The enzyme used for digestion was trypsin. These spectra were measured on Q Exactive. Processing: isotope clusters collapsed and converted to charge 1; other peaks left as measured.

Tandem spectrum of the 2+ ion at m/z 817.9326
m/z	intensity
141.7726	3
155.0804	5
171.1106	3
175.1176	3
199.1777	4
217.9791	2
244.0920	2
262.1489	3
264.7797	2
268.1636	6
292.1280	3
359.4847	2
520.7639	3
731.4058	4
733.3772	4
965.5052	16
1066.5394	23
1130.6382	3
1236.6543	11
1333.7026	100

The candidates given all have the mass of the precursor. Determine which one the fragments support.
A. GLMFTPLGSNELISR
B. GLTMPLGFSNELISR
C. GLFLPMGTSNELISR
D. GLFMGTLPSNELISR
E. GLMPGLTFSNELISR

The peptide is GLMPGLTFSNELISR (E).

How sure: firm, 99%
Peak labels: y1 +R = 175.1176 | y2 +S = 262.1489 | y6 = 731.4058 | y8 +FS = 965.5052 | y9 +T = 1066.5394 | y11 +GL = 1236.6543 | y12 +P = 1333.7026 | b2 +GL = 171.1106 | int. PG = 155.0804 | int. NE = 244.0920 | int. PGL = 268.1636